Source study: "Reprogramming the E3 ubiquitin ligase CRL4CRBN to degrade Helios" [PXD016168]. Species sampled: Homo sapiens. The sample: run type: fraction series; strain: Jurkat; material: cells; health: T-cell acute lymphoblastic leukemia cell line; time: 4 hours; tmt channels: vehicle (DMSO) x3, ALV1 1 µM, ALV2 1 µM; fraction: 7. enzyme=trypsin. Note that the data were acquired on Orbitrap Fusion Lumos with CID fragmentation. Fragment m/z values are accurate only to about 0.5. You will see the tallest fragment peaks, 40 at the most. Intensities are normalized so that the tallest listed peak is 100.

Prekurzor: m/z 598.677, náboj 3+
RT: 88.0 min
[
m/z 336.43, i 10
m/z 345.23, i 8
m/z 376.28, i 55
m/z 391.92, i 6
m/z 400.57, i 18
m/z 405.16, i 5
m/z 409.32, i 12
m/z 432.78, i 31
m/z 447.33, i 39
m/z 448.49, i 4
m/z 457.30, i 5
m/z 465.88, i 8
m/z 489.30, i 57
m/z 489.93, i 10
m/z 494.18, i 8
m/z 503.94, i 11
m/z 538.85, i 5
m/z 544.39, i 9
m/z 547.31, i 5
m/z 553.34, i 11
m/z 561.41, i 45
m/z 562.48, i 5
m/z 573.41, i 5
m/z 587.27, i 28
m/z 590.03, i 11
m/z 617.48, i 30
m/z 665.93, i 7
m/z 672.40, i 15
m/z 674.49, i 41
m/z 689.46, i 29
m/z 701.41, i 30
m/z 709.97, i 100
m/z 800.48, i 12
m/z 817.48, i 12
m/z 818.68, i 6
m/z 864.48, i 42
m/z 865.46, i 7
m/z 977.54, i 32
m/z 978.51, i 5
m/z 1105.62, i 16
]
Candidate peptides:
* [+229.1629]-ETLQYLQQNAK[+229.1629]: high
Mods: a TMT 6/10/11-plex tag on the N-terminus and a TMT 6/10/11-plex tag on K11 | Share of listed intensity explained: 85% | Bond coverage: 8 of 10 | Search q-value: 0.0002 | Protein match: Gamma-tubulin complex component 2 (TUBGCP2, Q9BSJ2) | Position in protein: 93-103 | Observed mass: 1793.009 Da | Order taken from the database: E1-L3
What each peak is:
[
m/z 336.43, i 10, ann unassigned
m/z 345.23, i 8, ann y4^2
m/z 376.28, i 55, ann y1
m/z 391.92, i 6, ann unassigned
m/z 400.57, i 18, ann unassigned
m/z 405.16, i 5, ann unassigned
m/z 409.32, i 12, ann y5^2
m/z 432.78, i 31, ann b5^2
m/z 447.33, i 39, ann y2
m/z 448.49, i 4, ann y2 isotope
m/z 457.30, i 5, ann unassigned
m/z 465.88, i 8, ann y6^2
m/z 489.30, i 57, ann b6^2
m/z 489.93, i 10, ann unassigned
m/z 494.18, i 8, ann unassigned
m/z 503.94, i 11, ann unassigned
m/z 538.85, i 5, ann unassigned
m/z 544.39, i 9, ann y3-17 or b7-18^2
m/z 547.31, i 5, ann y7^2
m/z 553.34, i 11, ann b7^2
m/z 561.41, i 45, ann y3
m/z 562.48, i 5, ann y3 isotope
m/z 573.41, i 5, ann b3
m/z 587.27, i 28, ann unassigned
m/z 590.03, i 11, ann unassigned
m/z 617.48, i 30, ann b8^2
m/z 665.93, i 7, ann unassigned
m/z 672.40, i 15, ann y4-17
m/z 674.49, i 41, ann b9^2
m/z 689.46, i 29, ann y4
m/z 701.41, i 30, ann b4
m/z 709.97, i 100, ann b10^2
m/z 800.48, i 12, ann y5-17
m/z 817.48, i 12, ann y5
m/z 818.68, i 6, ann y5 isotope
m/z 864.48, i 42, ann b5
m/z 865.46, i 7, ann b5 isotope
m/z 977.54, i 32, ann b6
m/z 978.51, i 5, ann b6 isotope
m/z 1105.62, i 16, ann b7
]